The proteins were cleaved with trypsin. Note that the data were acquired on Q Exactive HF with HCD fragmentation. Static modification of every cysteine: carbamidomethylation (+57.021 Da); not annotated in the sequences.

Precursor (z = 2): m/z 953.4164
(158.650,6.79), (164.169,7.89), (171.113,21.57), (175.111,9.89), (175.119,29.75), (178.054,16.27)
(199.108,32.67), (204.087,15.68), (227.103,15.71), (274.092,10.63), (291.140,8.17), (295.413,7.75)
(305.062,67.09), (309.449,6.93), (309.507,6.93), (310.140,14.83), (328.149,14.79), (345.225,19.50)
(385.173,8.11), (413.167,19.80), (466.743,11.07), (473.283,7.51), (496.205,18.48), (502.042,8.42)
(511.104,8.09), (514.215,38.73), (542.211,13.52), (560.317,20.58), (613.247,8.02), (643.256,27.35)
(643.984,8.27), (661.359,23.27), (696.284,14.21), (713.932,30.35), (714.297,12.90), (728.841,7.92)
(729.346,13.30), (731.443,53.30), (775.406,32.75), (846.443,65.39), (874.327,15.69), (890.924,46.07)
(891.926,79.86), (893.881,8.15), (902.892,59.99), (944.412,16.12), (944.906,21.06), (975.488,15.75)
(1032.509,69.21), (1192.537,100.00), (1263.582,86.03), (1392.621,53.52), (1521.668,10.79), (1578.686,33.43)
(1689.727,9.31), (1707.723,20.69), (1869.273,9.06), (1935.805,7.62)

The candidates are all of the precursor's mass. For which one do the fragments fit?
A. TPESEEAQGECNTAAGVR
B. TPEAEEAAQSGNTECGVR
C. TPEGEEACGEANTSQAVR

Best fit: C
Matched b and y ions stand at 7 for A, 6 for B and 23 for C.

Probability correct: 99%
Peak assignments: 171.113 a2; 175.119 y1; 199.108 b2; 227.103 internal PE; 310.140 b3-H2O; 328.149 b3; 345.225 y3; 385.173 b4; 413.167 internal PEGE; 473.283 y4; 496.205 b5-H2O; 514.215 b5; 542.211 internal PEGEE; 560.317 y5; 613.247 internal PEGEEA; 643.256 b6; 661.359 y6; 696.284 b7-H2O; 714.297 b7; 775.406 y7; 846.443 y8; 874.327 b8; 893.881 y17-H2O(2+); 902.892 y17(2+); 944.412 precursor-H2O(2+); 944.906 precursor-NH3(2+); 975.488 y9; 1032.509 y10; 1192.537 y11; 1263.582 y12; 1392.621 y13; 1521.668 y14; 1578.686 y15; 1689.727 y16-H2O; 1707.723 y16